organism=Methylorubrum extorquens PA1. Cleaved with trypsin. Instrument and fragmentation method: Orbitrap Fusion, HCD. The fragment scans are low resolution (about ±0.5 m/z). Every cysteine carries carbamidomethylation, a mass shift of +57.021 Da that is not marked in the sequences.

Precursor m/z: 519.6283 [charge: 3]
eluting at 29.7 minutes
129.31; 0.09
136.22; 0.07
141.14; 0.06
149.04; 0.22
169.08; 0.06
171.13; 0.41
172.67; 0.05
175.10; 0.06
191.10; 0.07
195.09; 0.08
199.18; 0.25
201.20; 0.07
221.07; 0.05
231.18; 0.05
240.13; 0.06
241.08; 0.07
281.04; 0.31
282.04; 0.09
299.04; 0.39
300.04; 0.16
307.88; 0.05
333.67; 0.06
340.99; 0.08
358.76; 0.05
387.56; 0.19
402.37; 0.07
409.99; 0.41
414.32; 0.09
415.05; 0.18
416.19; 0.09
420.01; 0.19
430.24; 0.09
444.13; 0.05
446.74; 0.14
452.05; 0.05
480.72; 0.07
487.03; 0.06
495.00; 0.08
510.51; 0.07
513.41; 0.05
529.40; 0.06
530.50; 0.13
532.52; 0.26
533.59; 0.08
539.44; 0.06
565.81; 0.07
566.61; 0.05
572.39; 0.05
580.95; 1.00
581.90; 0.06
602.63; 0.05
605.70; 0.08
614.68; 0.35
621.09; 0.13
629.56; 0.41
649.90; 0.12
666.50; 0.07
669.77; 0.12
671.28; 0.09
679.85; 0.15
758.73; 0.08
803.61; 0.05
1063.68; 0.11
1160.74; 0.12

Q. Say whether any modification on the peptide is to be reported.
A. No modifications to list.

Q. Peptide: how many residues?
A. It has 14 residues.

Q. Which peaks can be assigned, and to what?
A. 175.10 -> y1 +R | 430.24 -> y4 +LAA | 529.40 -> y5 +V | 666.50 -> y6 +H | 803.61 -> y7 +H | 402.37 -> y7²⁺ | 1063.68 -> y9 +PY | 532.52 -> y9²⁺ | 1160.74 -> y10 +P | 580.95 -> y10²⁺ | 387.56 -> y10³⁺ | 629.56 -> y11²⁺ +P | 420.01 -> y11³⁺ | 679.85 -> y12²⁺ +T | 199.18 -> b2 +VV | 621.09 -> b11²⁺ | 299.04 -> y3-H2O | 171.13 -> a2 | 136.22 -> immonium Y

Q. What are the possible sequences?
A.
1. VVTPPPYHHVLAAR, probability 99%